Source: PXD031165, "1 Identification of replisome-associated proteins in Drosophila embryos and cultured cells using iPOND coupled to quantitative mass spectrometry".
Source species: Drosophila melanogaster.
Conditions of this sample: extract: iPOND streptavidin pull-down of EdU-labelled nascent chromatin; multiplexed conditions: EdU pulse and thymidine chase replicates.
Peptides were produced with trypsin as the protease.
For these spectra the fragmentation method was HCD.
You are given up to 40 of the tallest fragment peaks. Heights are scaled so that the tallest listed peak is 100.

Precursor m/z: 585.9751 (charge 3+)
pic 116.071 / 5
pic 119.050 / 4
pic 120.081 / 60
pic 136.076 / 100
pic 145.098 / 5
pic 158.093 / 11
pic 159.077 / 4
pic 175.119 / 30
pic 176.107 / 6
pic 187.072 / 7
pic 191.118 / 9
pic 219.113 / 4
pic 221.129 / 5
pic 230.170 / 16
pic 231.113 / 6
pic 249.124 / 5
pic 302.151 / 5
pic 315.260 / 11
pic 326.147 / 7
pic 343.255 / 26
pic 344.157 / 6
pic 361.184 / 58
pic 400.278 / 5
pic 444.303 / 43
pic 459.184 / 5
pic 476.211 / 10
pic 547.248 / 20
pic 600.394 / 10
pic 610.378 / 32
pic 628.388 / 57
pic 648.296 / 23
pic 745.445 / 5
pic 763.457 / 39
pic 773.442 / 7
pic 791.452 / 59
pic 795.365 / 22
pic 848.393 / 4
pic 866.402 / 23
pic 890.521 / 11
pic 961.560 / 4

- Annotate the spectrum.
  175.119 = y1 | 361.184 = y3 | 476.211 = y4 | 547.248 = y5 | 648.296 = y6 | 795.365 = y7 | 866.402 = y8 | 343.255 = b1 | 444.303 = b2 | 628.388 = b4 | 791.452 = b5 | 890.521 = b6 | 961.560 = b7 | 158.093 = y1-NH3 | 344.157 = y3-NH3 | 459.184 = y4-NH3 | 848.393 = y8-H2O | 610.378 = b4-H2O | 773.442 = b5-H2O | 315.260 = a1 | 600.394 = a4 | 763.457 = a5 | 159.077 = int AD-CO | 187.072 = int AD | 191.118 = int AF-CO | 219.113 = int AF | 221.129 = int FT-CO | 231.113 = int FT-H2O | 249.124 = int FT | 120.081 = F immonium | 136.076 = Y immonium | 230.170 = tag ion

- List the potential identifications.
  [+229.1629]-ITPSYVAFTADGER, probability 99%

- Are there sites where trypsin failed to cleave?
  Count: 0.